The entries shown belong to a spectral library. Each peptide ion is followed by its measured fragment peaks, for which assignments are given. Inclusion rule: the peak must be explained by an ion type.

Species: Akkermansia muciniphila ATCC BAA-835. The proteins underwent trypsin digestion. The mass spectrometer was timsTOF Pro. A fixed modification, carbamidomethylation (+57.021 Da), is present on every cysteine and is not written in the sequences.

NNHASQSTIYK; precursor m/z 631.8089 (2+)
310.174	19	y2
366.152	34	b3
437.189	26	b4
524.219	15	b5
524.304	12	y4
652.282	11	b6
721.292	13	b7-H2O
826.424	34	y7
840.357	30	b8
897.464	33	y8
1034.524	112	y9
1148.550	15	y10
1262.609	999	prec
Probability: 99%

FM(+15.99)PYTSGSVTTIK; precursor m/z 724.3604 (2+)
295.111	261	b2
362.168	27	internal PYT
462.290	35	y4
561.361	22	y5
648.392	46	y6
692.357	92	prec-CH4SO++
705.413	70	y7
715.850	16	prec-NH3++
716.349	25	prec-NH3++ isotope
792.442	116	y8
893.491	183	y9
1056.563	18	y10
1057.570	21	y10 isotope
1135.602	110	y11-H2O
1153.607	999	y11
1300.645	120	y12
Probability: 99%

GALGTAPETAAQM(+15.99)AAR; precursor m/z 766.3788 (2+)
299.176	77	b4
382.208	48	b5-H2O
400.219	62	b5
443.263	140	a6
453.243	324	b6-H2O
471.257	413	b6
531.253	97	y10++
531.755	128	y10++ isotope
592.284	89	y5
617.293	84	y12++
645.807	72	y13++
663.322	115	y6
693.842	26	y14-NH3++
697.359	37	b8
734.355	97	y7
734.379	31	prec-CH4SO++
835.407	89	y8
997.497	51	y10-CH4SO
1061.503	682	y10
1068.535	27	b12
1132.537	253	y11
1233.582	27	y12
1403.692	215	y14
1531.745	999	prec
Probability: 99%